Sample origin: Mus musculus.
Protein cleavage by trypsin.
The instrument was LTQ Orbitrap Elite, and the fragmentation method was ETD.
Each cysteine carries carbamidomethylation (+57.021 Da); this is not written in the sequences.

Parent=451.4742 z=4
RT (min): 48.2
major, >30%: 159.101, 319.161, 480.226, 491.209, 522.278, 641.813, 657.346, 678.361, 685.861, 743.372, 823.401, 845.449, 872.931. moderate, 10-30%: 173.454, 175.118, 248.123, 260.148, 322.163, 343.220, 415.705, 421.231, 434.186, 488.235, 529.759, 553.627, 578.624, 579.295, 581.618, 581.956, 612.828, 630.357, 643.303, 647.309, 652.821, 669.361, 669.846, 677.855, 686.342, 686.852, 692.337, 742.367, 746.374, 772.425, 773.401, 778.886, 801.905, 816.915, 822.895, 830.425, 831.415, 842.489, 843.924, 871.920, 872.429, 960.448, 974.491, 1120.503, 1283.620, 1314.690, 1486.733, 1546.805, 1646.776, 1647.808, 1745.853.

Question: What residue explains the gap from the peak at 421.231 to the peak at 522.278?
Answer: Delta = 101.047; match: threonine (T) (residue mass 101.048).

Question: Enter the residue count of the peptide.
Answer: Its length is 16 residues.

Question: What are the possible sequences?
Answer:
1. TEADGRVVEGNHTVYR, secure, 99%

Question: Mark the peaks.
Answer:
c15^2	823.401
z1	159.101
z8^2	480.226
z4	522.278
c12^2	641.813
c8	845.449
z13^2	743.372
c5	491.209
c3	319.161
z11^2	657.346
z12^2	685.861
c13^2	692.337
c4	434.186
z14^2	778.886
z8+1	960.448
z10^2	579.295
c2	248.123
c6	647.309
z11+1	1314.690
c9	974.491
z7+1	831.415
z2	322.163
z9^2	529.759
z7^2	415.705
y1	175.118
z3	421.231
c7	746.374
z13+1	1486.733

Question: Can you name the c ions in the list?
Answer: c2, c3, c4, c5, c6, c7, c8, c9, c12, c13 and c15.

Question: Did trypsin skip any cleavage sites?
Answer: 1 skipped, after R6.

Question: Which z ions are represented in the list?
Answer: z1, z2, z3, z4, z7, z8, z9, z10, z11, z12, z13 and z14.

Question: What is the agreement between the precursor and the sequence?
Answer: Compared with the calculated m/z (451.4750), the error amounts to -1.7 ppm.